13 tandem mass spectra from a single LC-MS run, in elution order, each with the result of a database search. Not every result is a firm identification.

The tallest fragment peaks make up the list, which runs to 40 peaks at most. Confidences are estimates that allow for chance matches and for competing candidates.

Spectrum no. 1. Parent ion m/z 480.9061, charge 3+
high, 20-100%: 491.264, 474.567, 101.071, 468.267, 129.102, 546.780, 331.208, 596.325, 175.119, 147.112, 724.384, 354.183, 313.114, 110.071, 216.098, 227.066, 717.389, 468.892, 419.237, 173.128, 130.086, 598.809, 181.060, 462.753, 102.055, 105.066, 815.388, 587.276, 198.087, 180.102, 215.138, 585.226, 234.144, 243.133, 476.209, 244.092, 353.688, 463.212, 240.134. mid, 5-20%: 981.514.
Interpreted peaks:
  175.119 y1
  331.208 y3
  468.267 y4
  596.325 y5
  724.384 y6
  419.237 y7^2
  462.753 y8^2
  981.514 y9
  491.264 y9^2
  598.809 y11^2
  244.092 b2
  354.183 y6-NH3^2
  546.780 y10-NH3^2
  227.066 b2-NH3
  313.114 b3-H2O
  585.226 b6-H2O
  101.071 a1
  216.098 a2
  474.567 precursor-H2O^3
  110.071 imm. H
Best hit: QDSQGSLQQHGVR picked at isotope +1 - 99%
Formula: C57H94N22O22
Intensity explained: 63%

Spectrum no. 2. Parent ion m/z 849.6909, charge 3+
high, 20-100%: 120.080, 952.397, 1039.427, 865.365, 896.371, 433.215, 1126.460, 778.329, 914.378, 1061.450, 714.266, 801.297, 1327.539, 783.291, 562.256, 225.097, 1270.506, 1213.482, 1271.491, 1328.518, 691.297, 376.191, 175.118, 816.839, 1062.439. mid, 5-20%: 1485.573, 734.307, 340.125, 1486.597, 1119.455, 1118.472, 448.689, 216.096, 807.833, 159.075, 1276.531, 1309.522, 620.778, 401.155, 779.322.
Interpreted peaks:
  175.118 y1
  376.191 y4
  433.215 y5
  562.256 y6
  691.297 y7
  778.329 y8
  865.365 y9
  952.397 y10
  1039.427 y11
  1126.460 y12
  1213.482 y13
  1270.506 y14
  1327.539 y15
  816.839 y18^2
  225.097 b2
  340.125 b3
  714.266 b7
  801.297 b8
  401.155 b8^2
  914.378 b9
  1061.450 b10
  1118.472 b11
  1276.531 b13
  1309.522 y15-H2O
  734.307 y17-H2O^2
  807.833 y18-H2O^2
  783.291 b8-H2O
  896.371 b9-H2O
  448.689 b9-H2O^2
  159.075 internal GT
  216.096 internal GTG
  120.080 imm. F
Best hit: SHDTSGESIFGTGGSSSSSSEEGGSGR picked at isotope +1 - 99%
Formula: C98H152N32O48
Intensity explained: 89%

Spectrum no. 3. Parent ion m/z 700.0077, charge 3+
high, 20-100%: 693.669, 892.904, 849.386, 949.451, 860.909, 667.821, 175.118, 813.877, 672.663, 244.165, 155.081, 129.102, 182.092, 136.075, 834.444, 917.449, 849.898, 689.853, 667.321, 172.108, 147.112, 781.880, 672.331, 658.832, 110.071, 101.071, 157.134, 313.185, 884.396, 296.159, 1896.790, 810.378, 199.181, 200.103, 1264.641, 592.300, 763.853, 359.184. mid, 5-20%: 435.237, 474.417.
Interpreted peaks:
  175.118 y1
  435.237 y3
  813.877 y13^2
  849.386 y14^2
  892.904 y15^2
  949.451 y16^2
  200.103 b2
  313.185 b3
  781.880 y13-CH4SO^2
  860.909 y15-CH4SO^2
  884.396 y15-NH3^2
  917.449 y16-CH4SO^2
  182.092 b2-H2O
  296.159 b3-NH3
  101.071 a1
  172.108 a2
  693.669 precursor-H2O^3
  136.075 imm. Y
Best hit: QALSATEQQAAYREDM[Oxidation]LR picked at isotope +1 - 90%
Formula: C86H141N27O32S
Intensity explained: 53%
Source protein: TATA element modulatory factor 1 TATA binding domain-containing protein (AXG93_3017s1040, A0A176WHG9)

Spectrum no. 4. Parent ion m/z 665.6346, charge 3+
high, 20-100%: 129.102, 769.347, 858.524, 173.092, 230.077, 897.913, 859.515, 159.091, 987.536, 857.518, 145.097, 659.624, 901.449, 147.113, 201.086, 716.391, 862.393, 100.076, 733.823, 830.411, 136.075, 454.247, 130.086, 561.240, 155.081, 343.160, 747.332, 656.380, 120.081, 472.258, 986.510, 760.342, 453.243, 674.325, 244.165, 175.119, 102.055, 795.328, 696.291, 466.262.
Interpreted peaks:
  147.113 y1
  733.823 y14^2
  769.347 y15^2
  862.393 y16^2
  897.913 y17^2
  201.086 b2
  129.102 y1-H2O
  130.086 y1-NH3
  760.342 y15-H2O^2
  795.328 b16-H2O^2
  102.055 a1
  173.092 a2
  659.624 precursor-H2O^3
  159.091 imm. W
Best hit: EAAWAISNATSGGTHDQIK, carrying a calcium ion in place of two protons (+37.947 Da) at an undetermined site - 40%

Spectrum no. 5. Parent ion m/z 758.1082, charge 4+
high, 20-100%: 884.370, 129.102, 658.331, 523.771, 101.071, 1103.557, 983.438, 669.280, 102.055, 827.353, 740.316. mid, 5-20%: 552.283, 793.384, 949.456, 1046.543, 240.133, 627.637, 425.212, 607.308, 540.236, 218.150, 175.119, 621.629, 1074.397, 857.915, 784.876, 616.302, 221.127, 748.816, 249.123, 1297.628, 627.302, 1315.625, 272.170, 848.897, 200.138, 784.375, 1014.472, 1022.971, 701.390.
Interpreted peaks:
  175.119 y1
  425.212 y3
  540.236 y4
  669.280 y5
  740.316 y6
  827.353 y7
  884.370 y8
  983.438 y9
  793.384 b14^2
  240.133 b2-NH3
  784.375 b14-H2O^2
  784.876 b14-NH3^2
  848.897 b15-NH3^2
  949.456 b17-H2O^2
  1014.472 b18-NH3^2
  101.071 a1
  102.055 imm. E
Best hit: QKLELSKDQVDDGEQTTEVGSAEDSYR picked at isotope +2 - 90%
Formula: C124H199N35O53
Intensity explained: 49%
Source protein: 1-phosphatidylinositol-3-phosphate 5-kinase (AXG93_4324s1170, A0A176VZV8)

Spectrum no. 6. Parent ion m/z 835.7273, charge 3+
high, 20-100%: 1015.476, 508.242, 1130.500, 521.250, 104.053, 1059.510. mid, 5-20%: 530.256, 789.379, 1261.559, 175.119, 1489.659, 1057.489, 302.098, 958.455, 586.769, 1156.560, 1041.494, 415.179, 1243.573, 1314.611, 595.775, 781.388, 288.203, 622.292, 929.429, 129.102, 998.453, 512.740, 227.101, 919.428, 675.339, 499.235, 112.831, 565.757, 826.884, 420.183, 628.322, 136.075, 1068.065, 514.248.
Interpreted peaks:
  175.119 y1
  288.203 y2
  675.339 y6
  789.379 y7
  1015.476 y9
  508.242 y9^2
  1130.500 y10
  565.757 y10^2
  1243.573 y11
  622.292 y11^2
  1314.611 y12
  958.455 b9
  1059.510 b10
  530.256 b10^2
  595.775 b11^2
  998.453 y9-NH3
  499.235 y9-H2O^2
  1041.494 b10-H2O
  521.250 b10-H2O^2
  586.769 b11-H2O^2
  227.101 internal PE
  104.053 imm. M
Best hit: ENLRGESTATMAIDPENSGENIR picked at isotope +1 - 90%
Formula: C100H166N32O41S
Intensity explained: 73%

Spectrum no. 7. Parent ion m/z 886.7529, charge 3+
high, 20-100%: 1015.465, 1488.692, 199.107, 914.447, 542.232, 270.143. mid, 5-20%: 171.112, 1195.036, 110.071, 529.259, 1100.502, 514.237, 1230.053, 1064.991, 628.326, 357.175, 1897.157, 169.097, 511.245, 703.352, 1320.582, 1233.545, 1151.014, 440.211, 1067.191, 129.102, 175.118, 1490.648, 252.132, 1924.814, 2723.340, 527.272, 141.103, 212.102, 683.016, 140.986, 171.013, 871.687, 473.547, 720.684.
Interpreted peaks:
  175.118 y1
  703.352 y6
  914.447 y8
  1488.692 y14
  1015.465 y19^2
  1064.991 y20^2
  1100.502 y21^2
  199.107 b2
  270.143 b3
  357.175 b4
  529.259 b6
  628.326 b7
  252.132 b3-H2O
  440.211 b5-H2O
  511.245 b6-H2O
  1233.545 b25-NH3^2
  171.112 a2
  141.103 internal PA-CO
  169.097 internal PA
  212.102 internal PN
  542.232 internal PYSGH
  110.071 imm. H
Best hit: TPASTAVPYSGHPASSMTPNPSVNMR picked at isotope +1 - 90%
Formula: C112H177N33O38S2
Intensity explained: 71%

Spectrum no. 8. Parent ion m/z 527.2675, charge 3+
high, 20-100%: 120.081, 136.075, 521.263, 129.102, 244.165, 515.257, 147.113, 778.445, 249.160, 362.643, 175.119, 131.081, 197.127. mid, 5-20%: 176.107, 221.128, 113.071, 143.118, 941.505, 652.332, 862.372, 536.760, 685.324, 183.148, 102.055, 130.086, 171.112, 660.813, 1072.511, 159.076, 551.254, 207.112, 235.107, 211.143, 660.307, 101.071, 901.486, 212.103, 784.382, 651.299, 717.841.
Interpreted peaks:
  147.113 y1
  244.165 y2
  129.102 y1-H2O
  130.086 y1-NH3
  660.813 y11-H2O^2
  660.307 b11-NH3^2
  101.071 a1
  521.263 precursor-H2O^3
  102.055 imm. E
Best hit: QLESIDIIEKEPK and a calcium ion in place of two protons (+37.947 Da), position not fixed by the fragments - 40% or MIEQHNKKSSSYK - 20%
More than one peptide fits the precursor and some of the fragments.

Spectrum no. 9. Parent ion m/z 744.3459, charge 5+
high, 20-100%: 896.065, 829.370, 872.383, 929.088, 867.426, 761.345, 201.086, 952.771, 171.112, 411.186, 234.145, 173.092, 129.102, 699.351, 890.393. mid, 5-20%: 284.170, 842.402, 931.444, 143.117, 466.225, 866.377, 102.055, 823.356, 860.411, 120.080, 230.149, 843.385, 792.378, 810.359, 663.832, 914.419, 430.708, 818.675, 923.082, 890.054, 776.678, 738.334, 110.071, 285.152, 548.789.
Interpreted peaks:
  234.145 y2
  867.426 y8
  548.789 y10^2
  663.832 y12^2
  699.351 y13^2
  792.378 y15^2
  738.334 y20^3
  776.678 y21^3
  810.359 y22^3
  829.370 y23^3
  872.383 y24^3
  896.065 y25^3
  929.088 y26^3
  952.771 y27^3
  201.086 b2
  761.345 b7
  860.411 b8
  931.444 b9
  129.102 y1-H2O
  411.186 b4-H2O
  842.402 b8-H2O
  843.385 b8-NH3
  914.419 b9-NH3
  102.055 a1
  173.092 a2
  143.117 internal VA-CO
  171.112 internal VA
  230.149 internal TK
  285.152 internal ANV
  110.071 imm. H
  120.080 imm. F
Best hit: EALDFANVAVAEGTDDRENDGEATETKPNGEHVSK picked at isotope +2 - 85%
Formula: C153H239N45O63
Intensity explained: 86%

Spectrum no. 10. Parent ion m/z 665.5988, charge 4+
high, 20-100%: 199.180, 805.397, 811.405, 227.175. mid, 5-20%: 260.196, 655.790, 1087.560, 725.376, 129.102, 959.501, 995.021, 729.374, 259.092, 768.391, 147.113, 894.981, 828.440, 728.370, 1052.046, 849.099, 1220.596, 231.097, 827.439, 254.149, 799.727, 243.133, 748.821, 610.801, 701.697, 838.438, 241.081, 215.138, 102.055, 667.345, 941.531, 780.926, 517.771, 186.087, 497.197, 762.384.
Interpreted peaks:
  147.113 y1
  260.196 y2
  517.771 y9^2
  1220.596 y11
  610.801 y11^2
  667.345 y12^2
  780.926 y14^2
  838.438 y15^2
  894.981 y16^2
  959.501 y17^2
  995.021 y18^2
  1052.046 y19^2
  701.697 y19^3
  1087.560 y20^2
  725.376 y20^3
  768.391 y21^3
  811.405 y22^3
  849.099 y23^3
  227.175 b2
  129.102 y1-H2O
  199.180 a2
  186.087 internal AN
  215.138 internal IE-CO
  231.097 internal ET
  241.081 internal EE-H2O
  243.133 internal IE
  259.092 internal EE
  102.055 imm. E
Best hit: IIEEANAELDKVIGEGTKEETELK picked at isotope +1 - 99%
Formula: C114H192N28O44
Intensity explained: 75%
Source protein: UVR domain-containing protein (AXG93_1040s1440, A0A176VF56)

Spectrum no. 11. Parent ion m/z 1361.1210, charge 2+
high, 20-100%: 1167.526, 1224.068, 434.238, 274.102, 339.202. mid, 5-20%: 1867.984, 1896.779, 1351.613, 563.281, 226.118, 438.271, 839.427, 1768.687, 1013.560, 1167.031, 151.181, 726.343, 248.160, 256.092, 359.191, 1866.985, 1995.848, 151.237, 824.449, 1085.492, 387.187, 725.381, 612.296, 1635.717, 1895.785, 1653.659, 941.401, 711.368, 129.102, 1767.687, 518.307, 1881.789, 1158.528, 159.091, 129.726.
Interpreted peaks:
  248.160 y2
  434.238 y3
  563.281 y4
  726.343 y5
  839.427 y6
  1085.492 y8
  1767.687 y13
  1895.785 y14
  1167.031 y18^2
  274.102 b3
  387.187 b4
  612.296 b6
  725.381 b7
  824.449 b8
  129.102 y1-H2O
  256.092 b3-H2O
  359.191 a4
  339.202 internal IPQ
  438.271 internal PQLV
  159.091 imm. W
  1167.526 y18^2 13C
  1768.687 y13 13C
  1896.779 y14 13C
Best hit: GTDIPQLVKDEC[Carbamidomethyl]YDMDLYEWTK picked at isotope +2 - 99%
Formula: C120H179N27O41S2
Intensity explained: 66%

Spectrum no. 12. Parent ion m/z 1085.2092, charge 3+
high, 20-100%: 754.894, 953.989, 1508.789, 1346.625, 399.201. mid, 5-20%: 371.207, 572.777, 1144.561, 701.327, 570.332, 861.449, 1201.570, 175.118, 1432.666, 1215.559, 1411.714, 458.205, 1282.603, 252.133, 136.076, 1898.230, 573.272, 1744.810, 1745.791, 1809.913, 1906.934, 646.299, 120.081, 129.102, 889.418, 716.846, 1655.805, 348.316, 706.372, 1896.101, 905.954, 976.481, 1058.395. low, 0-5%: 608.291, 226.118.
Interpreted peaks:
  175.118 y1
  570.332 y5
  861.449 y7
  976.481 y8
  1411.714 y13
  706.372 y13^2
  1508.789 y14
  754.894 y14^2
  1809.913 y17
  953.989 y18^2
  701.327 b7
  1144.561 b11
  572.777 b11^2
  1215.559 b12
  608.291 b12^2
  1346.625 b13
  1744.810 b17
  226.118 b2-H2O
  252.133 internal PPG
  399.201 internal PPGF
  458.205 internal PM[Oxidation]GGV
  646.299 internal PFQAAM
  120.081 imm. F
  136.076 imm. Y
Best hit: DKPM[Oxidation]GGVPFQAAMPPGFPPLGPADQYPQLGR picked at isotope +1 - 85%
Formula: C148H222N38O41S2
Intensity explained: 79%

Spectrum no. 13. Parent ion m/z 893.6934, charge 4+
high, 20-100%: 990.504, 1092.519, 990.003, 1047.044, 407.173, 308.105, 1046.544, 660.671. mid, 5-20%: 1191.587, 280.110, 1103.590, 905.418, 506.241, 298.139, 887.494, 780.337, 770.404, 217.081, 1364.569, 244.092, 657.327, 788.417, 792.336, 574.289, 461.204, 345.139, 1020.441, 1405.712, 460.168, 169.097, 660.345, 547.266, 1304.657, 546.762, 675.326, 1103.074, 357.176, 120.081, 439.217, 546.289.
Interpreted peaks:
  439.217 y3
  780.337 y6
  1092.519 y9
  546.762 y9^2
  1191.587 y10
  1304.657 y11
  1405.712 y12
  990.003 y17^2
  660.345 y17^3
  1046.544 y18^2
  1103.074 y19^2
  308.105 b2
  407.173 b3
  506.241 b4
  792.336 b7
  905.418 b8
  1020.441 b9
  1364.569 b12
  280.110 a2
  169.097 internal PA
  217.081 internal DT
  244.092 internal DQ
  298.139 internal PAE
  345.139 internal TDQ
  357.176 internal DQI
  460.168 internal DTDQ
  461.204 internal PAEY
  574.289 internal PAEYL
  120.081 imm. F
  547.266 y9^2 13C
  990.504 y17^2 13C
  1047.044 y18^2 13C
Best hit: C[Carbamidomethyl]FVVGDNIDTDQIIPAEYLTLVPSKPDEYEK picked at isotope +3 - 99%
Formula: C160H246N36O54S
Intensity explained: 87%
Source protein: 3-isopropylmalate dehydratase (AXG93_773s1140, A0A176WCB1)

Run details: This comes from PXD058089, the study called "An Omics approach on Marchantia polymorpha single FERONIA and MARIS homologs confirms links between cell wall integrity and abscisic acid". The material is from Marchantia polymorpha. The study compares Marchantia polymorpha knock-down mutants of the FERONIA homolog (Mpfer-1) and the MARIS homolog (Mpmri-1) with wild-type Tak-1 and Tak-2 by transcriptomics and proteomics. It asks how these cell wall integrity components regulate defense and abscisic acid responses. Sample details: run type: fraction series; material: thallus with rhizoids; pooled conditions: Tak-1, Tak-2, Mpfer-1, Mpmri-1; extract: strong cation exchange fractionation; fraction: SCX fraction 7. The protease used was trypsin. Spectra were acquired by HCD fragmentation; the instrument was Q Exactive Plus.